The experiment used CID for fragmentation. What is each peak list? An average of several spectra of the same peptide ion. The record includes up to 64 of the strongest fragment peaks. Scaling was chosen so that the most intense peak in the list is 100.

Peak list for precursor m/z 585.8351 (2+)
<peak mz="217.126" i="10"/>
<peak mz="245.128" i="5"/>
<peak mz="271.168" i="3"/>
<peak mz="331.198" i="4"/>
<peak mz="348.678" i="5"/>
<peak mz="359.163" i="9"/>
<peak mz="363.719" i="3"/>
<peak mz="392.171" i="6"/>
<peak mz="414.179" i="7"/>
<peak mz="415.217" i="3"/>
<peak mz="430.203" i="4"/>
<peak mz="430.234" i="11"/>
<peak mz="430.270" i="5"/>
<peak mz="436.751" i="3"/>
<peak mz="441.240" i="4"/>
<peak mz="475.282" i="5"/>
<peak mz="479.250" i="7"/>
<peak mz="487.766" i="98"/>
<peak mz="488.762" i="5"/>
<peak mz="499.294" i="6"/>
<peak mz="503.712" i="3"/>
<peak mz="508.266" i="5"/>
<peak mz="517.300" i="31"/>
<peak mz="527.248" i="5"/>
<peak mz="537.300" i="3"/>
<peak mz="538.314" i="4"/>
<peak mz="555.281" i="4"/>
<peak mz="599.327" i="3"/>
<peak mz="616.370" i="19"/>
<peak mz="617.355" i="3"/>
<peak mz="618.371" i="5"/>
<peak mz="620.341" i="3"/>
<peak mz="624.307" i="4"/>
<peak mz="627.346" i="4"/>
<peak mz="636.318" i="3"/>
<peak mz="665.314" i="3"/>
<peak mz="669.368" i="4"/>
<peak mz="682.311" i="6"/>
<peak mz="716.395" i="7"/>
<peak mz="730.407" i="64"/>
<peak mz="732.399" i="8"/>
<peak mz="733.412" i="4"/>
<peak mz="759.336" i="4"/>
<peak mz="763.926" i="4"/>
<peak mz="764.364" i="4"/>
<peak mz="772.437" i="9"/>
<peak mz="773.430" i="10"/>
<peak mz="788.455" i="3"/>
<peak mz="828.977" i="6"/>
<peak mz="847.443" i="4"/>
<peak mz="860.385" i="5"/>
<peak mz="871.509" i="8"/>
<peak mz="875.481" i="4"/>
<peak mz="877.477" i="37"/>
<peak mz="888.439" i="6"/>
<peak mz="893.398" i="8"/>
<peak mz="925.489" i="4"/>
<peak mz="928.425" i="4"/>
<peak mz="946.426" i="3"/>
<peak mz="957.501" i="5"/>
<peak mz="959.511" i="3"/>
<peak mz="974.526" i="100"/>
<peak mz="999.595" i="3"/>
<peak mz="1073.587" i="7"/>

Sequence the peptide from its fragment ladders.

The precursor appears at m/z 585.8351 with charge 2+; its neutral mass is 1169.656 Da.

Series: y; read from: C-terminus; start: water plus a proton (19.018):
y ion 331.198: +312.180 = a gap, not read here
y ion 430.270: +99.072 = V
y ion 517.300: +87.030 = S
y ion 616.370: +99.070 = V
y ion 730.407: +114.037 = N
y ion 877.477: +147.070 = F
y ion 974.526: +97.049 = P
y ion 1073.587: +99.061 = V
From the final y ion to the full peptide (MH+): 97.08 = P

b series, read from the N-terminus, starting from a proton (1.007):
b ion 441.240: +440.233 = a gap, not read here
b ion 555.281: +114.041 = N

Putting the steps together: PVPFNVSV<312.180>. This is not a full sequence.

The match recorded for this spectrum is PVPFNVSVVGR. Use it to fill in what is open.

VGR accounts for the 312.180 gap (calc. 312.191).
The peptide's calculated mass is 1169.656 Da.

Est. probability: 0.99
Labelled peaks: 217.126 = int(PF-CO), 245.128 = int(PF), 331.198 = y(3), 359.163 = int(PFN), 430.234 = y(8)-H2O^2, 430.270 = y(4), 441.240 = b(4), 479.250 = y(9)-NH3^2, 487.766 = y(9)^2, 499.294 = y(5)-H2O, 517.300 = y(5), 537.300 = y(10)^2, 555.281 = b(5), 616.370 = y(6), 730.407 = y(7), 877.477 = y(8), 957.501 = y(9)-NH3, 974.526 = y(9), 1073.587 = y(10)